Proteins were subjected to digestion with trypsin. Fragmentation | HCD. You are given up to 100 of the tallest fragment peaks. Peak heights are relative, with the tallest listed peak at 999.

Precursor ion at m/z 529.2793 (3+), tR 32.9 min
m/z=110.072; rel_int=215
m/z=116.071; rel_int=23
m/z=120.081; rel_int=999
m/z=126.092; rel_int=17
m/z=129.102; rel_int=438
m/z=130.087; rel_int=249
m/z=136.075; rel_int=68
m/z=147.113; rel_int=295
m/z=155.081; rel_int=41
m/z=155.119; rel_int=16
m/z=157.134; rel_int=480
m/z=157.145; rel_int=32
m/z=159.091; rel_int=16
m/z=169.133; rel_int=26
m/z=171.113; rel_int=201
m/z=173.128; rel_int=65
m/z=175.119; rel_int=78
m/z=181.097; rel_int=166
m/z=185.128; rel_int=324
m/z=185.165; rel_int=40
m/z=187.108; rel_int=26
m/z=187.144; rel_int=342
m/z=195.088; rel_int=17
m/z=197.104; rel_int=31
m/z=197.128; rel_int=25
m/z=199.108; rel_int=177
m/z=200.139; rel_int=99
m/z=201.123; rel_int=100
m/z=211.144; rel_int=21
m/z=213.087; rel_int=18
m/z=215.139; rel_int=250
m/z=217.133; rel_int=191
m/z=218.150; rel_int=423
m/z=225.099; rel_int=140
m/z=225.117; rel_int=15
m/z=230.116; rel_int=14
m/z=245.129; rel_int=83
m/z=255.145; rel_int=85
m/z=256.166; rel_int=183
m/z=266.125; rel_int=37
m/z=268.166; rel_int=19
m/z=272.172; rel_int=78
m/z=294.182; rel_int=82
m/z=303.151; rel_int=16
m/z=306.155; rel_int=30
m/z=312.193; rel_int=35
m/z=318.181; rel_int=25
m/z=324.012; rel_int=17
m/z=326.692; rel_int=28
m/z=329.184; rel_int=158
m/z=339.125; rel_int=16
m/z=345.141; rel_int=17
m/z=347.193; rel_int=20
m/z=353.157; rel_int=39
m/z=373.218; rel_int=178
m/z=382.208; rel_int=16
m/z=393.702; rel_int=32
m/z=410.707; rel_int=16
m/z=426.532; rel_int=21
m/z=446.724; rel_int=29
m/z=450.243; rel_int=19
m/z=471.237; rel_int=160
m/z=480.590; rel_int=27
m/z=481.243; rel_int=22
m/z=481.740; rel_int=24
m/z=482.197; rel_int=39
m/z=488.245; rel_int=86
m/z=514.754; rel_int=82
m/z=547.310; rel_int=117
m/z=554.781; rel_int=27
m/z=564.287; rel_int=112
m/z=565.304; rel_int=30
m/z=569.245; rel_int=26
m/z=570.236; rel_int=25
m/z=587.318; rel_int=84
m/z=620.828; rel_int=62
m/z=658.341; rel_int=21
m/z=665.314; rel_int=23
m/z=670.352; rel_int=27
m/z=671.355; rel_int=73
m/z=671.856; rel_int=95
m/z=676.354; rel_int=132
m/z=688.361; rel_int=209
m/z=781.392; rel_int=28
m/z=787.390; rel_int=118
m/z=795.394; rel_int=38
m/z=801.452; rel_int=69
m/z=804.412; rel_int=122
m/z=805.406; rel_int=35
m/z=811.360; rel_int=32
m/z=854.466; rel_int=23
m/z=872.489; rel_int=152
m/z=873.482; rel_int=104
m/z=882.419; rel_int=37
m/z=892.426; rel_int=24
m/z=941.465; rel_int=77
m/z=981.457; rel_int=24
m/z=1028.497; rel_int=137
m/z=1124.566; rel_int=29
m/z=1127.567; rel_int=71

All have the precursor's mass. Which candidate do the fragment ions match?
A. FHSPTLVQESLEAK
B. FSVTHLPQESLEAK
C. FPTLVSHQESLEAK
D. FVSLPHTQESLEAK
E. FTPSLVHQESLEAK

FPTLVSHQESLEAK, listed as C. b and y ions that find a matching peak: 6 for A, 6 for B, 15 for C, 7 for D and 9 for E.

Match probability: 0.99
Identified fragments: 120.081 [imm. F]; 129.102 [y1-H2O]; 218.150 [y2]; 187.144 [internal TL-CO]; 147.113 [y1]; 215.139 [internal TL]; 130.087 [y1-NH3]; 110.072 [imm. H]; 171.113 [internal PT-CO]; 217.133 [a2]; 199.108 [internal PT]; 181.097 [internal PT-H2O]; 471.237 [y8++]; 329.184 [y3-H2O]; 225.099 [internal SH]; 1028.497 [y9]; 676.354 [y6]; 804.412 [y7]; 787.390 [y7-NH3]; 547.310 [y5]; 564.287 [y10++]; 201.123 [y2-NH3]; 200.139 [y2-H2O]; 671.856 [y12++ M+1]; 245.129 [b2]; 294.182 [internal PTL-H2O]; 514.754 [y9++]; 941.465 [y8]; 671.355 [y12++]; 1127.567 [y10]; 620.828 [y11++]; 482.197 [internal SHQE]; 353.157 [internal SHQ]; 266.125 [internal HQ]; 312.193 [internal PTL]; 393.702 [y7-H2O++]; 197.104 [internal SH-CO]; 554.781 [b10-H2O++]; 187.108 [internal VS]; 318.181 [a3]; 197.128 [internal TL-H2O]; 658.341 [y6-H2O]; 347.193 [y3]; 345.141 [internal QES]